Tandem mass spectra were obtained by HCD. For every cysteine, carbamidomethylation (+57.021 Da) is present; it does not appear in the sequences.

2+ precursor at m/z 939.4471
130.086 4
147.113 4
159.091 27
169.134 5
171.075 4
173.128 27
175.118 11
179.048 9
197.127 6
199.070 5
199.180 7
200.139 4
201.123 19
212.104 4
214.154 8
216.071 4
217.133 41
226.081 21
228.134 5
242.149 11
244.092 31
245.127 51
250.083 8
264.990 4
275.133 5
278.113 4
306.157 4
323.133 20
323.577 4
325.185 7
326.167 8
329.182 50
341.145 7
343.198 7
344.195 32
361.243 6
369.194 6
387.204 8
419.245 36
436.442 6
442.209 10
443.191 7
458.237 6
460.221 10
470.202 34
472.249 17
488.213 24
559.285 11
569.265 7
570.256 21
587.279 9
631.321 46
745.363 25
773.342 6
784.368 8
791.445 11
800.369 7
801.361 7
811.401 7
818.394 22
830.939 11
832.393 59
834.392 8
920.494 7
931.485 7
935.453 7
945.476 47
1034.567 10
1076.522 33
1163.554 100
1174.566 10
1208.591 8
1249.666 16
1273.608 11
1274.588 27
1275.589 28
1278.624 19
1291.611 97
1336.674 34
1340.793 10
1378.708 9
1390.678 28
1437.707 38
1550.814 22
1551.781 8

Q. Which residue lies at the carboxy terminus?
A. Arginine [R].

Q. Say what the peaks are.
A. 175.118: y(1) +R | 306.157: y(2) +M | 419.245: y(3) +L | 631.321: y(5) +PD | 745.363: y(6) +N | 832.393: y(7) +S | 945.476: y(8) +L | 1076.522: y(9) +M | 1163.554: y(10) +S | 1291.611: y(11) +Q | 1390.678: y(12) +V | 244.092: b(2) +EN | 341.145: b(3) +P | 488.213: b(4) +F | 587.279: b(5) +V | 1273.608: y(11)-H2O | 1274.588: y(11)-NH3 | 226.081: b(2)-H2O | 323.133: b(3)-H2O | 470.202: b(4)-H2O | 569.265: b(5)-H2O | 570.256: b(5)-NH3 | 784.368: b(7)-H2O | 460.221: a(4) | 559.285: a(5) | 173.128: int(LS-CO) | 200.139: int(VQ-CO) | 201.123: int(LS) | 212.104: int(NP) | 217.133: int(PF-CO) | 228.134: int(VQ) | 245.127: int(PF) | 344.195: int(PFV) | 458.237: int(NPFV) | 1275.589: y(11)-NH3 iso1

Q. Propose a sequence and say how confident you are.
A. ENPFVQSMLSNPDLMR
Confidence: 99%
Also possible: none in contention

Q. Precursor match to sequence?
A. Computed m/z 939.4479, giving -0.8 ppm error.